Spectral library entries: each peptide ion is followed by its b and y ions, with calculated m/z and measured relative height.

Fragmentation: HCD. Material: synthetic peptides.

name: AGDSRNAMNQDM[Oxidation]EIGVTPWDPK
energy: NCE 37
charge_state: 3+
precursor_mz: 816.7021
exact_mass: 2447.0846
ions:
  1776.79: 0.078  # y15+
  1160.47: 0.196  # b11+
  1045.46: 0.153  # b19++
  1045.45: 0.153  # b10+
  917.39: 0.319  # b9+
  899.46: 0.221  # y8+
  803.35: 0.341  # b8+
  743.37: 0.199  # y6+
  672.31: 0.203  # b7+
  642.32: 0.434  # y5+
  601.27: 0.139  # b6+
  487.23: 0.085  # b5+
  359.19: 0.094  # y3+
  244.17: 1.000  # y2+
  244.09: 0.080  # b3+
  147.11: 0.289  # y1+
  129.07: 0.076  # b2+

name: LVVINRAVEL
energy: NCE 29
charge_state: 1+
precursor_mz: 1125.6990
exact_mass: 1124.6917
ions:
  1012.61: 1.000  # y9+
  994.60: 0.647  # b9+
  865.56: 0.090  # b8+
  814.48: 0.049  # y7+
  766.49: 0.079  # b7+
  701.39: 0.045  # y6+
  695.46: 0.352  # b6+
  587.35: 0.060  # y5+
  539.36: 0.025  # b5+
  425.31: 0.034  # b4+
  312.23: 0.167  # b3+
  213.16: 0.082  # b2+

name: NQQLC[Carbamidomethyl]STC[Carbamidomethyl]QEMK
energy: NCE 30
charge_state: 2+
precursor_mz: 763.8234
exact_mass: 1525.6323
ions:
  1284.54: 0.328  # y10+
  1156.48: 0.728  # y9+
  1043.40: 1.000  # y8+
  883.36: 0.504  # y7+
  796.33: 0.306  # y6+
  695.29: 0.198  # y5+
  535.25: 0.061  # y4+
  484.25: 0.114  # b4+
  371.17: 0.495  # b3+
  278.15: 0.087  # y2+
  243.11: 0.586  # b2+
  147.11: 0.074  # y1+

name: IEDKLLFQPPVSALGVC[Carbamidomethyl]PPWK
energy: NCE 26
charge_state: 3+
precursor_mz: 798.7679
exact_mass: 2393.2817
ions:
  1438.79: 0.022  # b13+
  1407.75: 0.042  # y13+
  1310.69: 0.059  # y12+
  1280.72: 0.010  # b11+
  1213.64: 0.022  # y11+
  1114.57: 0.156  # y10+
  1084.60: 0.023  # b9+
  1076.58: 0.012  # y19++
  1027.54: 0.092  # y9+
  987.55: 0.399  # b8+
  956.50: 0.182  # y8+
  859.49: 0.091  # b7+
  843.42: 0.508  # y7+
  804.95: 0.009  # b15++
  786.40: 0.125  # y6+
  776.44: 0.043  # b14++
  719.90: 0.045  # b13++
  712.42: 0.072  # b6+
  704.38: 1.000  # y13++
  687.33: 0.118  # y5+
  684.38: 0.040  # b12++
  655.85: 0.031  # y12++
  640.87: 0.062  # b11++
  599.34: 0.035  # b5+
  557.79: 0.011  # y10++
  542.81: 0.062  # b9++
  527.30: 0.164  # y4+
  494.28: 0.037  # b8++
  486.26: 0.028  # b4+
  478.75: 0.045  # y8++
  430.24: 0.008  # y3+
  358.16: 0.012  # b3+
  243.13: 0.032  # b2+
  147.11: 0.019  # y1+

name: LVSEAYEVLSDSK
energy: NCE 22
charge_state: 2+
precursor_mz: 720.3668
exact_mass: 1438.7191
ions:
  1326.64: 0.035  # y12+
  1293.62: 0.007  # b12+
  1227.57: 1.000  # y11+
  1206.59: 0.008  # b11+
  1140.54: 0.107  # y10+
  1091.56: 0.016  # b10+
  1011.50: 0.255  # y9+
  1004.53: 0.061  # b9+
  940.46: 0.364  # y8+
  891.45: 0.057  # b8+
  792.38: 0.058  # b7+
  777.40: 0.183  # y7+
  663.82: 0.037  # y12++
  663.33: 0.047  # b6+
  648.36: 0.116  # y6+
  614.29: 0.179  # y11++
  570.77: 0.004  # y10++
  549.29: 0.135  # y5+
  506.25: 0.005  # y9++
  500.27: 0.113  # b5+
  436.20: 0.228  # y4+
  429.23: 0.067  # b4+
  349.17: 0.062  # y3+
  300.19: 0.087  # b3+
  234.14: 0.059  # y2+
  213.16: 0.588  # b2+
  147.11: 0.015  # y1+

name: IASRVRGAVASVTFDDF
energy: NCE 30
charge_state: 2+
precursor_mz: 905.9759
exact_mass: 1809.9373
ions:
  1383.69: 0.022  # y13+
  849.43: 0.023  # y16++
  823.44: 1.000  # b16++
  765.92: 0.882  # b15++
  708.41: 0.063  # b14++
  683.43: 0.042  # b6+
  644.26: 0.036  # y5+
  634.88: 0.050  # b13++
  584.35: 0.027  # b12++
  534.82: 0.028  # b11++
  491.30: 0.030  # b10++
  455.78: 0.022  # b9++
  428.26: 0.023  # b4+
  396.14: 0.019  # y3+
  281.11: 0.027  # y2+
  185.13: 0.025  # b2+
  166.09: 0.029  # y1+

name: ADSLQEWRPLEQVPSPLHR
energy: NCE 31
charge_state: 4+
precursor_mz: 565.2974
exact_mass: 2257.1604
ions:
  1453.71: 0.006  # b12+
  1325.65: 0.014  # b11+
  986.47: 0.044  # b8+
  936.50: 0.051  # y15++
  933.53: 0.008  # y8+
  872.47: 0.077  # y14++
  830.37: 0.008  # b7+
  807.95: 0.066  # y13++
  805.47: 0.029  # y7+
  776.89: 0.005  # b13++
  727.36: 0.019  # b12++
  714.91: 0.017  # y12++
  706.40: 1.000  # y6+
  663.33: 0.025  # b11++
  644.29: 0.019  # b6+
  609.35: 0.111  # y5+
  598.81: 0.005  # b10++
  522.31: 0.268  # y4+
  515.25: 0.007  # b5+
  425.26: 0.029  # y3+
  403.24: 0.015  # y7++
  387.19: 0.015  # b4+
  353.70: 0.278  # y6++
  312.18: 0.026  # y2+
  305.18: 0.016  # y5++
  274.10: 0.097  # b3+
  261.66: 0.117  # y4++
  187.07: 0.146  # b2+
  175.12: 0.056  # y1+

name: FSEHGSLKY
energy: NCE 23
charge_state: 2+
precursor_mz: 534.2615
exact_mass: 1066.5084
ions:
  920.45: 0.086  # y8+
  886.44: 0.294  # b8+
  833.42: 0.101  # y7+
  758.35: 0.690  # b7+
  704.37: 0.180  # y6+
  645.26: 0.107  # b6+
  567.31: 0.181  # y5+
  558.23: 0.032  # b5+
  510.29: 0.023  # y4+
  501.21: 0.126  # b4+
  460.73: 0.254  # y8++
  443.72: 1.000  # b8++
  423.26: 0.029  # y3+
  417.21: 0.140  # y7++
  364.15: 0.021  # b3+
  352.69: 0.072  # y6++
  310.18: 0.185  # y2+
  235.11: 0.078  # b2+
  182.08: 0.358  # y1+

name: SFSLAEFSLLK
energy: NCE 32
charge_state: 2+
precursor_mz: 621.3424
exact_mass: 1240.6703
ions:
  1154.65: 0.003  # y10+
  1007.58: 0.977  # y9+
  920.55: 0.315  # y8+
  807.46: 1.000  # y7+
  736.42: 0.383  # y6+
  635.30: 0.048  # b6+
  607.38: 0.301  # y5+
  506.26: 0.018  # b5+
  460.78: 0.004  # y8++
  460.31: 0.200  # y4+
  404.23: 0.002  # y7++
  373.28: 0.122  # y3+
  322.14: 0.381  # b3+
  260.20: 0.162  # y2+
  235.11: 0.741  # b2+
  147.11: 0.125  # y1+

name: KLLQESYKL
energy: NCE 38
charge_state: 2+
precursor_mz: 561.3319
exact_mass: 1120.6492
ions:
  993.56: 0.205  # y8+
  880.48: 0.690  # y7+
  862.47: 0.288  # b7+
  767.39: 0.358  # y6+
  699.40: 0.279  # b6+
  639.33: 0.240  # y5+
  612.37: 0.152  # b5+
  510.29: 0.283  # y4+
  483.33: 0.086  # b4+
  423.26: 0.192  # y3+
  355.27: 0.203  # b3+
  260.20: 1.000  # y2+
  242.19: 0.206  # b2+
  132.10: 0.173  # y1+

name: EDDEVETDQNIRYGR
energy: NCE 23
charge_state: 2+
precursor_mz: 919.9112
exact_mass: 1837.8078
ions:
  933.33: 0.210  # b8+
  906.49: 0.431  # y7+
  855.39: 0.219  # y14++
  797.88: 1.000  # y13++
  740.36: 0.466  # y12++
  717.26: 0.045  # b6+
  675.84: 0.155  # y11++
  588.21: 0.035  # b5+
  561.79: 0.101  # y9++
  453.75: 0.260  # y7++
  395.20: 0.050  # y3+